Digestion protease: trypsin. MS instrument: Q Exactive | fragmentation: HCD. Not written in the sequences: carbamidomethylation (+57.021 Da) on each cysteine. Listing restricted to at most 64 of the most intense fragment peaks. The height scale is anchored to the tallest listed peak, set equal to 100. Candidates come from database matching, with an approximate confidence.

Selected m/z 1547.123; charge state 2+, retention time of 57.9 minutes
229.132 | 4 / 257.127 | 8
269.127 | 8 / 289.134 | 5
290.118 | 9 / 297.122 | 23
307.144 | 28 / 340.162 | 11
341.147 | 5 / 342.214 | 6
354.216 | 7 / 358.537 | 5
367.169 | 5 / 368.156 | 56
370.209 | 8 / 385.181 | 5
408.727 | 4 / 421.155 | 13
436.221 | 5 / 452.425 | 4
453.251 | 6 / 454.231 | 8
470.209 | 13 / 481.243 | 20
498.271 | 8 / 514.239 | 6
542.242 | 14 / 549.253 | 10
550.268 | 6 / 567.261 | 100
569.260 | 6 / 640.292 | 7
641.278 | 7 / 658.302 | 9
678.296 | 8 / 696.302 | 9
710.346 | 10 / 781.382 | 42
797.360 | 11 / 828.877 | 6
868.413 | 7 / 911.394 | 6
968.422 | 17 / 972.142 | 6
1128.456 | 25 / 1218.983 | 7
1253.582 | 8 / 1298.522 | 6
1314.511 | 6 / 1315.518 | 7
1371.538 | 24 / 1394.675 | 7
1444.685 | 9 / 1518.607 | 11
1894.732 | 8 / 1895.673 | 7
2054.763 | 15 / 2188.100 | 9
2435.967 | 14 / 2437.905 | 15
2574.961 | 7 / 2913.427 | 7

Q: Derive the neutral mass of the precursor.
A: 3092.231 Da, from (m/z − 1.00728) × 2.

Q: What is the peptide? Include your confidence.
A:
1. QAGGALCPNGLCCSEFGWCGNTEPYCK	0.99

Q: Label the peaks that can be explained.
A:
229.132,a3
257.127,b3
269.127,internal PNG
289.134,y2-H2O
290.118,y2-NH3
297.122,b4-NH3
307.144,y2
367.169,b5-H2O
368.156,b5-NH3
385.181,b5
421.155,internal PYC
470.209,y3
481.243,b6-NH3
498.271,b6
542.242,internal PNGLC
549.253,y4-H2O
567.261,y4
640.292,b7-H2O
641.278,b7-NH3
658.302,b7
678.296,y5-H2O
696.302,y5
797.360,y6
911.394,y7
968.422,y8
1128.456,y9
1298.522,y21(2+)
1314.511,y10
1315.518,y10 isotope
1371.538,y11
1518.607,y12
1894.732,y15
2054.763,y16
2435.967,y20

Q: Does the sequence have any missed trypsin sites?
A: No missed cleavages.

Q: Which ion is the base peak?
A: m/z 567.261 is y4: the last 4 residues (PYCK), charge 1+.

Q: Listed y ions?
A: y2, y3, y4, y5, y6, y7, y8, y9, y10, y11, y12, y15, y16, y20 and y21.

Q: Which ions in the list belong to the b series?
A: b3, b5, b6 and b7.